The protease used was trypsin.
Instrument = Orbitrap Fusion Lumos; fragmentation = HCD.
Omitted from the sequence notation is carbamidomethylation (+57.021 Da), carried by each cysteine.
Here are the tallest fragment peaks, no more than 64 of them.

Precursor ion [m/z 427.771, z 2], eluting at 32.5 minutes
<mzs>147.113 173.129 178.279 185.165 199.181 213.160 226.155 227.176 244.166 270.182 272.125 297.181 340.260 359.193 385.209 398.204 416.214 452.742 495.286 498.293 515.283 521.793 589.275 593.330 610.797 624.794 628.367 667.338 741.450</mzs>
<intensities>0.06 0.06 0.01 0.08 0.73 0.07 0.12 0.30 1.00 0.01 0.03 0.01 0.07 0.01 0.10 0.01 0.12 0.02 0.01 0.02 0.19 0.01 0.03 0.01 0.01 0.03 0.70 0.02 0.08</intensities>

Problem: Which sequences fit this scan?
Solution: LILVGDPK
How sure: 99%

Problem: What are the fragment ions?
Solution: {"y2": 244.166, "a2": 199.181, "y6": 628.367, "b2": 227.176, "y5": 515.283, "y2-H2O": 226.155, "y4": 416.214, "int(LVGD)": 385.209, "int(LV-CO)": 185.165, "y7": 741.450, "b3": 340.260, "int(LV)": 213.160, "y1": 147.113, "int(VGD)": 272.125, "y3": 359.193, "y4-H2O": 398.204, "int(LVG)": 270.182}

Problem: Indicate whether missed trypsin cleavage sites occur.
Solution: The peptide contains none.

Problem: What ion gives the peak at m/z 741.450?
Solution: The signal at m/z 741.450 is annotated y7: the last 7 residues (ILVGDPK), charge 1+.

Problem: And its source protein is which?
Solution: Probable helicase senataxin (SETX, Q7Z333, Homo sapiens), residues 2202 to 2209; it is shared, with other genes numbering 4.

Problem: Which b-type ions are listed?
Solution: b2 and b3.